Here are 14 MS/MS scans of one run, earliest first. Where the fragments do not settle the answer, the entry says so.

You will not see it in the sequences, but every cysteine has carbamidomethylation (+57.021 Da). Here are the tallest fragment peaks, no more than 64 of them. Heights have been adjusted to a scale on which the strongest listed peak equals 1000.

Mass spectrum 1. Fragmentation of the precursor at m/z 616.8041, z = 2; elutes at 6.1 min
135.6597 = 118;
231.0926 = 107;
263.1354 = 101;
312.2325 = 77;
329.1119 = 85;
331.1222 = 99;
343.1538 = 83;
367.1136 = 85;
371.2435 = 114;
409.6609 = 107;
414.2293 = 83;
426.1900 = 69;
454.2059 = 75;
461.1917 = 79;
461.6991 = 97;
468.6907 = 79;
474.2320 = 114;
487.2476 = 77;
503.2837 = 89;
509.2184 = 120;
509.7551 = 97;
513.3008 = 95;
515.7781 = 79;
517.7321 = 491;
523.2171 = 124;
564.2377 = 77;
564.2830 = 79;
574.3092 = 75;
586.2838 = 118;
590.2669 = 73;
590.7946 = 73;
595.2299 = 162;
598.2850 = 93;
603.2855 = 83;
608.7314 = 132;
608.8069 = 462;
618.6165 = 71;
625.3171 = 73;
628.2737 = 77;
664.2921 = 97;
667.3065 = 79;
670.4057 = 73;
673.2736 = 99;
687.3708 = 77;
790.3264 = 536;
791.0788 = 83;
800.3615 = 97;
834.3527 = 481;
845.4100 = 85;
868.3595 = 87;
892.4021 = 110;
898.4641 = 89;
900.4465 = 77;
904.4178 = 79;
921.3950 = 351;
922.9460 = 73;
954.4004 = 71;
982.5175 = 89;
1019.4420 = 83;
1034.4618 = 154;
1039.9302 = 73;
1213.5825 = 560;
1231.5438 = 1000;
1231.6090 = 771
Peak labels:
mz,ion
834.3527,y8
921.3950,y9 +S
461.1917,y9^2
1034.4618,y10 +L
517.7321,y10^2
312.2325,b3 +VVL
513.3008,b5 +SN
509.2184,y10-17^2
625.3171,b6-17
Peptide call: VVLSNEDSQGGK, probability 0.30; or something unlisted, probability 0.70

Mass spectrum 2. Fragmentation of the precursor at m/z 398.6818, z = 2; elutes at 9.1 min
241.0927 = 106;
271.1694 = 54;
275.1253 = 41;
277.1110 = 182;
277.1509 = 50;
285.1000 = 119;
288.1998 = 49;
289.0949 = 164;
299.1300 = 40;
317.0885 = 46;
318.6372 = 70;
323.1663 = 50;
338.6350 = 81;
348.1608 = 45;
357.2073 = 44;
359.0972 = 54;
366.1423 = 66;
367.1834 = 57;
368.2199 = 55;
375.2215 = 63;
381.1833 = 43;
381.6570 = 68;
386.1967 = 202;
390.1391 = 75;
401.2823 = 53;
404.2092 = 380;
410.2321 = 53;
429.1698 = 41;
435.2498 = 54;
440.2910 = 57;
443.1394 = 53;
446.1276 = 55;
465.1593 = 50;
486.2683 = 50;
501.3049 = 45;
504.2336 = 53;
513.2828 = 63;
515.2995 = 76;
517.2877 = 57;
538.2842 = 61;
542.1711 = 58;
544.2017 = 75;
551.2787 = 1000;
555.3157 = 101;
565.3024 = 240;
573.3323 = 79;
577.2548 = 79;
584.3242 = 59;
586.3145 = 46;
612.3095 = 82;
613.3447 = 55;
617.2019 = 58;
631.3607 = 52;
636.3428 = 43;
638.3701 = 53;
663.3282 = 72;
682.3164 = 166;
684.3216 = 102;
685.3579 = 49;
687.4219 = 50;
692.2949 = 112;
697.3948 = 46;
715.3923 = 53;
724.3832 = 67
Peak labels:
mz,ion
404.2092,y4
551.2787,y5 +F
682.3164,y6 +M
386.1967,y4-18
Peptide call: NMFEAGK, probability 0.45; or something unlisted, probability 0.55

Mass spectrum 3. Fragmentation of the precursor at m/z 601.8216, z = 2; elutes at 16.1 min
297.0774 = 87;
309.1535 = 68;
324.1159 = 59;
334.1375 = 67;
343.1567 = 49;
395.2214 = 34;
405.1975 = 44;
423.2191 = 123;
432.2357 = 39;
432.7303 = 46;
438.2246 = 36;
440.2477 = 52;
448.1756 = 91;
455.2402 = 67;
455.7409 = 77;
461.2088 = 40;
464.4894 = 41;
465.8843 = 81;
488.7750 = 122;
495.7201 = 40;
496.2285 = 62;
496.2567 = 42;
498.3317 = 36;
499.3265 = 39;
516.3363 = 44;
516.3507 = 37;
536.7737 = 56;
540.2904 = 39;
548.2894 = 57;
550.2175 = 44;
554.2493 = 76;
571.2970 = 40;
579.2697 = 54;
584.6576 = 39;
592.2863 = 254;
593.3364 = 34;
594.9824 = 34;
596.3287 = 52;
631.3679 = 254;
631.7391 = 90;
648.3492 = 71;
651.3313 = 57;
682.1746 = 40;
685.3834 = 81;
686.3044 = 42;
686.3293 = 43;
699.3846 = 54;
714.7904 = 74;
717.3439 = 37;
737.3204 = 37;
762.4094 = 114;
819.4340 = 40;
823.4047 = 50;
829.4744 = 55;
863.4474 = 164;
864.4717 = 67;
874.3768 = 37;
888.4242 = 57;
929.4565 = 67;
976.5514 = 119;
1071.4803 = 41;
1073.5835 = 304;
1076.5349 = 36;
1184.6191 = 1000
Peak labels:
mz,ion
516.3507,y4
631.3679,y5 +D
762.4094,y6 +M
863.4474,y7 +T
432.2357,y7^2
976.5514,y8 +L
488.7750,y8^2
1073.5835,y9 +P
499.3265,y4-17
423.2191,b4-18
Peptide call: EPLTMDQIKK, probability 0.95
Molecular formula: C52H91N13O17S
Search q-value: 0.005

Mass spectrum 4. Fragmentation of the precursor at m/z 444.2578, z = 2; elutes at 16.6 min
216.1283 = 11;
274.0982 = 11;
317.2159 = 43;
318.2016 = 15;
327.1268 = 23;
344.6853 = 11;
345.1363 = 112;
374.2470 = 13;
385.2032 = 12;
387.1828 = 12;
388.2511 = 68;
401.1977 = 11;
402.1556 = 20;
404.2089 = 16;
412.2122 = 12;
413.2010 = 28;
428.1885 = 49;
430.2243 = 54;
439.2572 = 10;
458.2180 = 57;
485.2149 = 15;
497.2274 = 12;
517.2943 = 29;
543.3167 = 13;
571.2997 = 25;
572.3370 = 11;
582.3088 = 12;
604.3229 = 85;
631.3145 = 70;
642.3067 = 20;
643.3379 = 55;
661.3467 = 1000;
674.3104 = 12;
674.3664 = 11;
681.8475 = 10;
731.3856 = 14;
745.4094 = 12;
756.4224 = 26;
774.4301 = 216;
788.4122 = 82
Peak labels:
mz,ion
317.2159,y3 +IGK
388.2511,y4 +A
517.2943,y5 +E
604.3229,y6 +S
661.3467,y7 +G
774.4301,y8 +I
571.2997,b6
643.3379,y7-18
756.4224,y8-18
345.1363,internal GSEA
387.1828,internal IGSE
401.1977,internal SEAI
Peptide call: LIGSEAIGK, probability 0.98
Molecular formula: C39H70N10O13
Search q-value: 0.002

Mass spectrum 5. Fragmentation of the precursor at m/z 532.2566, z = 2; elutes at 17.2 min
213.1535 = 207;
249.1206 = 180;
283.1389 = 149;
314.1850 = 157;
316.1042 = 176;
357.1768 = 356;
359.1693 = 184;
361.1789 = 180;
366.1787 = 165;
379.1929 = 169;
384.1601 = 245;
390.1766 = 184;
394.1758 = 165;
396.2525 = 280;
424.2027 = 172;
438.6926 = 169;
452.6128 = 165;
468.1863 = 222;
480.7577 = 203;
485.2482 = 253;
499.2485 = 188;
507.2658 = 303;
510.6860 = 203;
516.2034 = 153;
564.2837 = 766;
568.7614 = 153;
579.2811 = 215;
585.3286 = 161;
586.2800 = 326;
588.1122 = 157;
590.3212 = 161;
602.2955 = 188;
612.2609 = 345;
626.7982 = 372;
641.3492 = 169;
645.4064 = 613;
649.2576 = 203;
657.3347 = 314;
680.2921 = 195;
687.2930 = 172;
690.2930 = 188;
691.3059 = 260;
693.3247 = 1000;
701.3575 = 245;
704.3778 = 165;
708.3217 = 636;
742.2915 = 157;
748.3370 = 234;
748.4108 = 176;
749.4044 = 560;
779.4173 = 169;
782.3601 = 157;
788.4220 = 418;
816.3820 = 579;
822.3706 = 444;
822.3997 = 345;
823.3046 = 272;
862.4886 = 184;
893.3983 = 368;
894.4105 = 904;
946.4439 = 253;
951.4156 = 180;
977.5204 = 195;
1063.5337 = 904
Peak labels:
mz,ion
507.2658,y5
564.2837,y6 +G
693.3247,y7 +E
822.3706,y8 +E
893.3983,y9 +A
438.6926,y9-17^2
Peptide call: GIAEEGGFGAR, probability 0.90
Molecular formula: C45H70N14O16
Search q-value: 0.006

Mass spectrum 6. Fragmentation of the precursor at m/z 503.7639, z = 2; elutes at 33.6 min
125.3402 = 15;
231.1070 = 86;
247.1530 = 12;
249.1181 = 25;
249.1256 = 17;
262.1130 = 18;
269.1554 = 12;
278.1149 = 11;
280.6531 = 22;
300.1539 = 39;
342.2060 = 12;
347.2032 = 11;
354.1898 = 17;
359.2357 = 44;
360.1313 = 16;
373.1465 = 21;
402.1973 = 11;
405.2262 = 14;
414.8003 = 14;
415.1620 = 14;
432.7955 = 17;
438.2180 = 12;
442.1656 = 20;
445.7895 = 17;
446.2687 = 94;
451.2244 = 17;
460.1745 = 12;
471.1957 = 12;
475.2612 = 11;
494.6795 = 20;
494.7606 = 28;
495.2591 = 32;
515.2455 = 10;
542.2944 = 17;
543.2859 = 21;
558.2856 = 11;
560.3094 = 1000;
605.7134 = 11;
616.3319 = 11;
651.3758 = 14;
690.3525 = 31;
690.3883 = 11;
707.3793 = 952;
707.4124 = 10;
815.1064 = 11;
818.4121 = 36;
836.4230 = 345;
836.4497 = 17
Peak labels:
mz,ion
359.2357,y3 +LAR
446.2687,y4 +S
560.3094,y6 +GG
707.3793,y7 +F
354.1898,y7^2
836.4230,y8 +E
475.2612,y9^2 +L
300.1539,b3 +GLE
342.2060,y3-17
542.2944,y6-18
543.2859,y6-17
690.3525,y7-17
818.4121,y8-18
494.7606,p-18^2
495.2591,p-17^2
Peptide call: GLEFGGSLAR, probability 0.95
Molecular formula: C44H71N13O14
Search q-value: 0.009

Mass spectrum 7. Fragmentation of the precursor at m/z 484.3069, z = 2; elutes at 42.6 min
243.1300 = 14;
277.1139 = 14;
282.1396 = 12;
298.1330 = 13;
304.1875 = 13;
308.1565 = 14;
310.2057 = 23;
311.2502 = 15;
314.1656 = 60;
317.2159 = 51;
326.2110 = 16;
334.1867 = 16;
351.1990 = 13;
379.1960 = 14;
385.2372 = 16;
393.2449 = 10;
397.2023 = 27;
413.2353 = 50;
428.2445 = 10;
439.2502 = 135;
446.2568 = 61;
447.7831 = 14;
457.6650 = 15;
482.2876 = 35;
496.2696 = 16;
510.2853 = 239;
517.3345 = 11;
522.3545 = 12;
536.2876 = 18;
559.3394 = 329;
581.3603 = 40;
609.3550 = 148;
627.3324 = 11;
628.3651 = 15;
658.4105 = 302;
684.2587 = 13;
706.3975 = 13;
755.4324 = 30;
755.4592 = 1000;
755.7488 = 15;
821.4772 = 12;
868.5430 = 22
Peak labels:
mz,ion
317.2159,y3 +AVK
446.2568,y4 +E
559.3394,y5 +I
658.4105,y6 +V
755.4592,y7 +P
868.5430,y8 +L
428.2445,y4-18
243.1300,internal IE
314.1656,internal IEA
413.2353,internal VIEA
439.2502,internal PVIE
510.2853,internal PVIEA
609.3550,internal PVIEAV
Peptide call: VLPVIEAVK, probability 0.99
Molecular formula: C46H82N10O12
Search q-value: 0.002

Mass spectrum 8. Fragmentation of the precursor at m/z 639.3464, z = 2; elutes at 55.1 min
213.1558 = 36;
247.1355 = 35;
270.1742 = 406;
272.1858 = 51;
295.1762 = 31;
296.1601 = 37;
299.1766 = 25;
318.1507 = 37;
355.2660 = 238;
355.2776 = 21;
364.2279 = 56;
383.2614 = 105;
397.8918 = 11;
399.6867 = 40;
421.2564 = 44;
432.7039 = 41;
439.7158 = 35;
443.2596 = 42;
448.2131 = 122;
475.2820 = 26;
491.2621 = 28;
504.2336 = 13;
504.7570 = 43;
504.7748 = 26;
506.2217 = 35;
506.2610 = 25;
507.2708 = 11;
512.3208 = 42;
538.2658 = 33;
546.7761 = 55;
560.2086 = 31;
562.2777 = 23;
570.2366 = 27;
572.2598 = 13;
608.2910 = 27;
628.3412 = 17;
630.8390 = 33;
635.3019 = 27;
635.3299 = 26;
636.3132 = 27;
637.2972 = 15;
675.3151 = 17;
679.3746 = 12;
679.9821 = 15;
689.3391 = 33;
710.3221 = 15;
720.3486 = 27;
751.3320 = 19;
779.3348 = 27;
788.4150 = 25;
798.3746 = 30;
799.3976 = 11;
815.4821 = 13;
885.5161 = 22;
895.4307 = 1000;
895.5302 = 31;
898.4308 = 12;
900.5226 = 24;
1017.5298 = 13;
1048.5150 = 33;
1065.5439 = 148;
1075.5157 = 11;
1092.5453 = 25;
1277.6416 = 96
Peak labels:
mz,ion
506.2610,y4
635.3299,y5 +E
798.3746,y6 +Y
399.6867,y6^2
895.4307,y7 +P
448.2131,y7^2
504.7570,y8^2 +I
1065.5439,y9 +G
213.1558,b2 +VI
270.1742,b3 +G
383.2614,b4 +I
439.7158,y7-17^2
1048.5150,y9-17
355.2660,a4
630.8390,p-17^2
Peptide call: VIGIPYEMTVR, probability 0.75; or something unlisted, probability 0.25

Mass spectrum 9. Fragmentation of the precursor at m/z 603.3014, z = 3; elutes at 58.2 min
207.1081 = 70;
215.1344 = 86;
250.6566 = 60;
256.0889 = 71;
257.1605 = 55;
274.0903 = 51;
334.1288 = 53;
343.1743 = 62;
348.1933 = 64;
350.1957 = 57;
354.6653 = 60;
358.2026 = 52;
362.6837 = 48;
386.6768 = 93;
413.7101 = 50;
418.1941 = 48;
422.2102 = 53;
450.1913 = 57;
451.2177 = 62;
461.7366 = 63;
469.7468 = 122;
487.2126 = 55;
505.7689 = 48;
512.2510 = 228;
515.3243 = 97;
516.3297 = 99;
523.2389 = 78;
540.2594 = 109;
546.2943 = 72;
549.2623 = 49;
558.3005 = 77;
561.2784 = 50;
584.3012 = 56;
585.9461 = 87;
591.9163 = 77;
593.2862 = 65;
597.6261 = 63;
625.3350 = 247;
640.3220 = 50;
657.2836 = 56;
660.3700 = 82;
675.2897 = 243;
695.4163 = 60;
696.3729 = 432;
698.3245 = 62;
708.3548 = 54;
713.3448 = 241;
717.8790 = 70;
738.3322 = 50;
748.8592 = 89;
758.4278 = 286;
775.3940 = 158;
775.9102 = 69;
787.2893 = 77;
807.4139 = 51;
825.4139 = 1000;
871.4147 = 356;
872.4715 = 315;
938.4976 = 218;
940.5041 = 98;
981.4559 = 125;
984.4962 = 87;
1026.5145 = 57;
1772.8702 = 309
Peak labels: none made
Peptide call: unassigned

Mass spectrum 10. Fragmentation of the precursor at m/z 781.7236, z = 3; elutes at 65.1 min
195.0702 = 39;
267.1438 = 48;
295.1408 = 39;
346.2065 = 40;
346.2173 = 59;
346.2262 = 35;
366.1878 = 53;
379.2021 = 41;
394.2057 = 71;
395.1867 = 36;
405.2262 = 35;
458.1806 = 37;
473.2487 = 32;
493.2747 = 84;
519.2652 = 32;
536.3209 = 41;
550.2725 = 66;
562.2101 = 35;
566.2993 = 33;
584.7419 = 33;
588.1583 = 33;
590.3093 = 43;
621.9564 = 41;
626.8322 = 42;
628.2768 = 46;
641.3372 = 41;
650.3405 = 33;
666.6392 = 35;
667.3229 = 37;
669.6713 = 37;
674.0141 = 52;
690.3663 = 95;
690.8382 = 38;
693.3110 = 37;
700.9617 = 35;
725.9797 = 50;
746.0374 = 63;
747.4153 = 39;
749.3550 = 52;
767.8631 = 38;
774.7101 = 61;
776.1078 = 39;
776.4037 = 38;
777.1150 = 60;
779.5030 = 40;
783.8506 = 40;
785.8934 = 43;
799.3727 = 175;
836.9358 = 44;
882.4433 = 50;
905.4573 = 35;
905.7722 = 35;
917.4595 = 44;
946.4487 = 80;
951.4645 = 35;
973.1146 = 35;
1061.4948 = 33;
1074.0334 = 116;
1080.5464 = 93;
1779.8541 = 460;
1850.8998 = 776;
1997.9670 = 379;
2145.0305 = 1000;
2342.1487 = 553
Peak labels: none made
Peptide call: not identified

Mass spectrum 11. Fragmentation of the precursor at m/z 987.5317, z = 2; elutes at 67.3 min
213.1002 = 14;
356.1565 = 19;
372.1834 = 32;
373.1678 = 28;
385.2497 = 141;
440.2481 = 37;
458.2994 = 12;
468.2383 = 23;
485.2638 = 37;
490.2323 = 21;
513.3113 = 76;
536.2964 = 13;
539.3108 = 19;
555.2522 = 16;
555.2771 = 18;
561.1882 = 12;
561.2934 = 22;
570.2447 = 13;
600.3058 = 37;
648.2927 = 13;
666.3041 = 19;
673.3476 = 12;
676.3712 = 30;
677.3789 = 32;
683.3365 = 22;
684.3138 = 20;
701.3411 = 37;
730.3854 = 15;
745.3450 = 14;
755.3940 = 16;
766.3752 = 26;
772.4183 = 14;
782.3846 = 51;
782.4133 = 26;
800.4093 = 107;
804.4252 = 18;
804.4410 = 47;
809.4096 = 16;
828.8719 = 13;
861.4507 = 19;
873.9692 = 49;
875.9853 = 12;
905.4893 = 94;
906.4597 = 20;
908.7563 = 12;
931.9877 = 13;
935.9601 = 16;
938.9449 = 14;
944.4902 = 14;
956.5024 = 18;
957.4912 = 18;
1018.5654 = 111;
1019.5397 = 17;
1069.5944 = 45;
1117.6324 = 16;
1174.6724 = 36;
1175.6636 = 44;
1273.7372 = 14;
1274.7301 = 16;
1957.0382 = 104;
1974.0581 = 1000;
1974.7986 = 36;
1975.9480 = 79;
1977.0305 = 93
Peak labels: none made
Peptide call: not identified

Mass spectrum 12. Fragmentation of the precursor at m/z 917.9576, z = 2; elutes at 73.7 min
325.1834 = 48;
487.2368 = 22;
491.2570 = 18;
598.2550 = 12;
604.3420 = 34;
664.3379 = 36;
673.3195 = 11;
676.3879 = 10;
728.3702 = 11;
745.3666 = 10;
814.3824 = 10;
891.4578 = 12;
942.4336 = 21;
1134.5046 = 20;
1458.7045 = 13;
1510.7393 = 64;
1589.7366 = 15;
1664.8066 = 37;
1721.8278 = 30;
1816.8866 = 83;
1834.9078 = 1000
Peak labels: none made
Peptide call: none found

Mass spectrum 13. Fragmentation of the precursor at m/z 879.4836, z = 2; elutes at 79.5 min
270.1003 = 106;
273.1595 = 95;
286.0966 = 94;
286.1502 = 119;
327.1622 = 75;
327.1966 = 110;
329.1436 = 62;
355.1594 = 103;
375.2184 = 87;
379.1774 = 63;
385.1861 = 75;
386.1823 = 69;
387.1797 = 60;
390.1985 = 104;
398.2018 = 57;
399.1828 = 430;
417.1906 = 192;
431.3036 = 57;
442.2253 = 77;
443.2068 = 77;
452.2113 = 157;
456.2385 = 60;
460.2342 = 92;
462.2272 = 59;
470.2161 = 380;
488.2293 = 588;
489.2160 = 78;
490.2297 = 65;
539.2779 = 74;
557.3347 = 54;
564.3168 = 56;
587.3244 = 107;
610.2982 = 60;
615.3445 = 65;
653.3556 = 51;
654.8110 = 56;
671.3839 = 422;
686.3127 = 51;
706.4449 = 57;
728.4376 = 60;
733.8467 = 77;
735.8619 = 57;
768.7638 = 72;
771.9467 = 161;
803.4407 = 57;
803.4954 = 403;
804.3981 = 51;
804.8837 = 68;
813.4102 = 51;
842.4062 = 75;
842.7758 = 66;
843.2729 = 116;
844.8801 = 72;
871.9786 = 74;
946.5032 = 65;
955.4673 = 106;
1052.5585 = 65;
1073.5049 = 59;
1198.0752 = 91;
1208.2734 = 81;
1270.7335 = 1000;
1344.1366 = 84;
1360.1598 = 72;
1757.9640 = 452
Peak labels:
mz,ion
706.4449,y6
803.4954,y7 +P
1270.7335,y11
671.3839,y12^2 +A
417.1906,b4
488.2293,b5 +A
955.4673,b9
286.0966,b3-18
399.1828,b4-18
470.2161,b5-18
460.2342,a5
1757.9640,p
355.1594,internal PEQ
Peptide call: TDSIAPEQIPYLGLLK, probability 0.85; or something unlisted, probability 0.15
Molecular formula: C81H132N18O25
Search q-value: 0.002

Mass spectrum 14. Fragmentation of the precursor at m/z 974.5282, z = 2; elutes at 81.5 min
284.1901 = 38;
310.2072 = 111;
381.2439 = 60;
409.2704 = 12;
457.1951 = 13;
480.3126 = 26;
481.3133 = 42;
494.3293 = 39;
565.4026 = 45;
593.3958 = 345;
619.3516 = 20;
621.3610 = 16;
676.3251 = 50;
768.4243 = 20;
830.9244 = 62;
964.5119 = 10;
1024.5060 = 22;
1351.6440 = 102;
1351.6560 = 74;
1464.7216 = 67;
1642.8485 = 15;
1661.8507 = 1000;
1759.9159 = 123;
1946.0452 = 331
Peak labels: none made
Peptide call: no reliable match

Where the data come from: Protease for the digest: trypsin.